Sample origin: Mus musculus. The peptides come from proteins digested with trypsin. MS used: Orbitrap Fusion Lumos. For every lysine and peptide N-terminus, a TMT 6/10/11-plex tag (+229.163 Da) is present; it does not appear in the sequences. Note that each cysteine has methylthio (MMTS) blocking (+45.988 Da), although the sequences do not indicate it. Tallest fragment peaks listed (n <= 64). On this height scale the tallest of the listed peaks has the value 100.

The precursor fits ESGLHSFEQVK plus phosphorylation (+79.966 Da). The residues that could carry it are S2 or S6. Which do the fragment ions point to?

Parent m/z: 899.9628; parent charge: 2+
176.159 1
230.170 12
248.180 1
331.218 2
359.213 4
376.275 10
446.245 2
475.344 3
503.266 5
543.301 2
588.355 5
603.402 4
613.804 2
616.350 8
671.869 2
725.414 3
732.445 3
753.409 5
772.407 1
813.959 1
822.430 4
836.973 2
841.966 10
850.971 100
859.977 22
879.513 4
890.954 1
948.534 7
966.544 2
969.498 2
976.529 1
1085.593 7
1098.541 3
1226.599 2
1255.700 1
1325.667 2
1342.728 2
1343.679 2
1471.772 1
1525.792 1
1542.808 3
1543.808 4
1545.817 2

A fit to b3 at 503.266, b4 at 616.350 and b5 at 753.409 is obtained with S6 and not with S2. The site is S6: ESGLHS(+79.97)FEQVK.

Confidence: 99%
Labelled peaks:
230.170 → whole tag
331.218 → a1
359.213 → b1
376.275 → y1
446.245 → b2
475.344 → y2
503.266 → b3
543.301 → y7-H3PO4^2
588.355 → a4
603.402 → y3
613.804 → b9-H3PO4^2
616.350 → b4
671.869 → y10-H3PO4^2
725.414 → a5
732.445 → y4
753.409 → b5
822.430 → b6-H3PO4
850.971 → precursor-H3PO4^2
879.513 → y5
890.954 → precursor-H2O^2
948.534 → y6-H3PO4
969.498 → b7-H3PO4
1085.593 → y7-H3PO4
1098.541 → b8-H3PO4
1226.599 → b9-H3PO4
1255.700 → y9-H3PO4
1325.667 → b10-H3PO4
1342.728 → y10-H3PO4